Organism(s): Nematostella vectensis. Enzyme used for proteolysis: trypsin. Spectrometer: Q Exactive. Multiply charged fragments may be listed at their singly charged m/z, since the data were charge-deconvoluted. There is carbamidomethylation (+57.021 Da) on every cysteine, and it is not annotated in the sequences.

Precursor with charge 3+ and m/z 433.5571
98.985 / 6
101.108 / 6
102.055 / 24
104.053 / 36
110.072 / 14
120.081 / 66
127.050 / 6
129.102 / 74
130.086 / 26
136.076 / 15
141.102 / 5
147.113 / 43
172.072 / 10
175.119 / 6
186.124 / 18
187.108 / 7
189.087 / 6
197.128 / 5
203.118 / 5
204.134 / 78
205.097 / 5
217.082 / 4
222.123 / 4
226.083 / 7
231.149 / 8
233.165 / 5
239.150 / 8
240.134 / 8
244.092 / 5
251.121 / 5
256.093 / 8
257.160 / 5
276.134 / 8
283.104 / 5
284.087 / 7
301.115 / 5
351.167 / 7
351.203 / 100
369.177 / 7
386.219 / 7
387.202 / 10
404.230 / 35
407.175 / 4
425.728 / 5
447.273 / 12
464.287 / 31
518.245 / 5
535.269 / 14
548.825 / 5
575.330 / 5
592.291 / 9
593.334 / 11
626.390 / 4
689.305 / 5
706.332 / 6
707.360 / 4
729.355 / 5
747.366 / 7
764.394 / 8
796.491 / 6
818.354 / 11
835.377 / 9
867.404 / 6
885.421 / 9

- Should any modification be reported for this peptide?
  No, there is none to report.

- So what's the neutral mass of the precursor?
  In daltons, 1297.649, from (m/z − 1.00728) × 3.

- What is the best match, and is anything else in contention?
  {"KQFMGNELFGK": "firm, 99%"}

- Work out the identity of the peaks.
  y3: 351.203
y2: 204.134
y1-H2O: 129.102
b2-H2O^2: 120.081
y1: 147.113
M immonium: 104.053
b3: 404.230
y4: 464.287
y1-NH3: 130.086
E immonium: 102.055
y2-H2O: 186.124
b4: 535.269
y5: 593.334
b7-NH3: 818.354
GN internal: 172.072
b3-NH3: 387.202
b7: 835.377
b5: 592.291
y7: 764.394
b2-NH3: 240.134
b2-H2O: 239.150
QF internal: 276.134
b3-H2O: 386.219
y7-NH3: 747.366
y2-NH3: 187.108
NE-H2O internal: 226.083
b6: 706.332
a1: 101.108
b6-NH3: 689.305
GNE-H2O internal: 283.104
GNE internal: 301.115
b2: 257.160
FG internal: 205.097
NE internal: 244.092
b4-NH3: 518.245
QFM internal: 407.175

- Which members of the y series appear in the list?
  y1, y2, y3, y4, y5 and y7.

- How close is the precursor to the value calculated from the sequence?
  The calculated m/z is 433.5569, so the error is +0.4 ppm.

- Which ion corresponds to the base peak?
  It is y3 at m/z 351.203: the last 3 residues (FGK), charge 1+.